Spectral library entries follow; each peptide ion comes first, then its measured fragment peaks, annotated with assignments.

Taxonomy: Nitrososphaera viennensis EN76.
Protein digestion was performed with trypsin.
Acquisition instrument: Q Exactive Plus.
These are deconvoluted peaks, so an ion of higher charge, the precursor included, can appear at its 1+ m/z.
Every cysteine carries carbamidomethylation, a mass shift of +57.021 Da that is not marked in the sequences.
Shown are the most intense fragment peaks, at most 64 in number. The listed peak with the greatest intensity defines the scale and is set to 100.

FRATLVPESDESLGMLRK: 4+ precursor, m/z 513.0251
x 141.066; height 2
x 147.044; height 8
x 147.113; height 16; ion y1
x 158.092; height 7
x 169.061; height 3
x 169.134; height 3; ion int VP-CO
x 183.149; height 10
x 186.087; height 12
x 197.129; height 2; ion int VP
x 199.108; height 23; ion int PE-CO
x 200.140; height 2; ion y3-NH3++
x 211.145; height 2
x 217.081; height 2; ion int ES
x 222.993; height 4
x 226.117; height 2
x 227.103; height 25; ion int PE
x 233.092; height 11
x 245.079; height 1; ion int DE
x 246.180; height 2
x 261.086; height 2
x 278.115; height 5
x 281.180; height 3
x 287.149; height 3; ion b2-NH3
x 304.177; height 2; ion b2
x 314.135; height 3; ion int PES
x 330.710; height 3
x 331.214; height 4
x 332.108; height 2; ion int ESD
x 343.233; height 35
x 416.299; height 3; ion y3
x 419.137; height 2
x 420.249; height 8
x 429.162; height 9; ion int PESD
x 454.564; height 3; ion y12+++
x 456.317; height 3
x 458.257; height 2; ion b4-H2O
x 476.262; height 18; ion b4
x 517.319; height 5
x 545.320; height 14
x 547.336; height 9; ion y4
x 558.204; height 2; ion int PESDE
x 561.351; height 32; ion a5
x 568.300; height 7; ion y10++
x 568.789; height 3
x 571.328; height 2
x 589.345; height 100; ion b5
x 604.359; height 40; ion y5
x 610.326; height 1
x 627.230; height 3
x 633.317; height 3
x 645.233; height 6; ion int PESDES
x 660.418; height 21; ion a6
x 684.428; height 2
x 688.414; height 38; ion b6
x 717.447; height 3; ion y6
x 736.933; height 4
x 804.472; height 5; ion y7
x 927.449; height 2
x 933.521; height 5; ion y8
x 1048.548; height 3; ion y9
x 1135.579; height 25; ion y10
x 1264.624; height 9; ion y11
x 1361.671; height 49; ion y12
x 1499.414; height 2
Assignment confidence: very high, 99%

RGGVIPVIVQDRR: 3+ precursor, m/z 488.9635
x 110.072; height 1
x 112.087; height 5; ion immonium R-NH3
x 129.102; height 1
x 157.109; height 2; ion y1-H2O
x 166.114; height 63; ion y2++
x 169.134; height 2; ion int PV-CO
x 175.119; height 11; ion y1
x 197.129; height 1; ion int PV
x 311.170; height 3
x 314.195; height 1; ion y2-NH3
x 331.220; height 6; ion y2
x 337.193; height 1; ion y5++
x 342.227; height 1; ion a4
x 370.220; height 4; ion b4
x 393.729; height 2; ion y6++
x 400.986; height 5
x 418.995; height 9
x 455.307; height 4; ion a5
x 466.278; height 2; ion b5-NH3
x 483.301; height 32; ion b5
x 483.622; height 5
x 557.277; height 4; ion y4-NH3
x 574.301; height 3; ion y4
x 580.356; height 9; ion b6
x 645.884; height 2; ion b12++
x 651.432; height 5; ion a7
x 656.348; height 8; ion y5-NH3
x 669.759; height 1
x 673.377; height 3; ion y5
x 679.426; height 15; ion b7
x 769.431; height 7; ion y6-NH3
x 792.506; height 6; ion b8
x 965.527; height 2
x 982.581; height 4; ion y8
x 1117.632; height 1; ion b11-NH3
x 1134.658; height 24; ion b11
x 1308.773; height 18; ion y12
x 1464.878; height 100; ion parent
Assignment confidence: very high, 99%

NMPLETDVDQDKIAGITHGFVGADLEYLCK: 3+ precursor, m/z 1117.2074
x 246.090; height 19; ion b2
x 274.122; height 2; ion int LC
x 289.132; height 2; ion y2-H2O
x 307.144; height 41; ion y2
x 312.190; height 2
x 326.116; height 2; ion b3-NH3
x 340.187; height 35; ion int PLE
x 343.142; height 20; ion b3
x 420.228; height 14; ion y3
x 441.234; height 8; ion int PLET
x 556.264; height 17; ion int PLETD
x 583.291; height 21; ion y4
x 585.270; height 4; ion b5
x 655.329; height 5; ion int PLETDV
x 754.863; height 6; ion y13++
x 770.355; height 10
x 825.420; height 17; ion y6
x 896.452; height 2
x 940.443; height 4; ion y7
x 969.988; height 2
x 995.475; height 3
x 1011.470; height 2; ion y8
x 1013.447; height 5
x 1019.515; height 4
x 1029.501; height 6
x 1068.506; height 27; ion y9
x 1079.518; height 3
x 1104.567; height 2
x 1167.570; height 9; ion y10
x 1168.584; height 10
x 1197.093; height 2
x 1254.620; height 6
x 1262.124; height 6
x 1314.635; height 11; ion y11
x 1325.645; height 3
x 1333.658; height 8
x 1343.622; height 8
x 1344.587; height 3
x 1371.663; height 35; ion y12
x 1373.643; height 3
x 1400.207; height 3
x 1448.676; height 10
x 1508.728; height 11; ion y13
x 1544.245; height 2; ion y28-NH3++
x 1544.761; height 5
x 1552.802; height 24
x 1553.275; height 27
x 1553.733; height 22; ion b14-NH3
x 1609.762; height 11; ion y14
x 1610.787; height 3
x 1779.888; height 6; ion y16
x 1850.916; height 6; ion y17
x 2092.094; height 10; ion y19
x 2233.204; height 44
x 2450.201; height 19; ion y22
x 2549.265; height 17; ion y23
x 2663.290; height 11
x 2765.342; height 37; ion y25
x 2876.369; height 4; ion y26-H2O
x 2893.372; height 22
x 3006.454; height 9
x 3086.514; height 9; ion y28-H2O
x 3104.533; height 100; ion y28
x 3331.552; height 5
Assignment confidence: very high, 99%

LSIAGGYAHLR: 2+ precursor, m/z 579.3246
x 85.644; height 3
x 86.097; height 100; ion immonium L/I
x 87.662; height 3
x 91.058; height 5
x 99.121; height 3
x 129.102; height 5
x 150.203; height 3
x 157.545; height 3
x 167.055; height 3
x 173.129; height 16; ion a2
x 177.656; height 3
x 201.123; height 23; ion b2
x 219.145; height 3
x 226.899; height 3
x 241.095; height 3
x 246.114; height 3
x 288.202; height 4; ion y2
x 296.198; height 9; ion b3-H2O
x 355.068; height 13
x 357.066; height 30
x 437.562; height 3
x 619.547; height 3
x 716.378; height 5; ion y6
x 773.402; height 32; ion y7
x 844.442; height 35; ion y8
Assignment confidence: very high, 99%

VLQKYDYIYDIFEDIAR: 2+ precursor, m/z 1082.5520
x 168.730; height 7
x 185.165; height 16; ion a2
x 213.160; height 23; ion b2
x 223.329; height 13
x 239.150; height 50
x 240.134; height 54
x 242.150; height 8; ion int LQ
x 274.104; height 7
x 288.120; height 7
x 325.164; height 8
x 341.216; height 34; ion b3
x 359.238; height 13; ion y3
x 385.683; height 7
x 419.261; height 8
x 435.836; height 10
x 474.270; height 8; ion y4
x 480.827; height 8
x 632.377; height 25; ion b5
x 747.401; height 22; ion b6
x 775.021; height 14
x 863.469; height 37; ion y7
x 1138.619; height 10
x 1141.558; height 81; ion y9
x 1254.633; height 23; ion y10
x 1417.688; height 87; ion y11
x 1532.734; height 100; ion y12
x 1695.802; height 83; ion y13
x 1696.773; height 71
x 1976.993; height 9
Assignment confidence: very high, 99%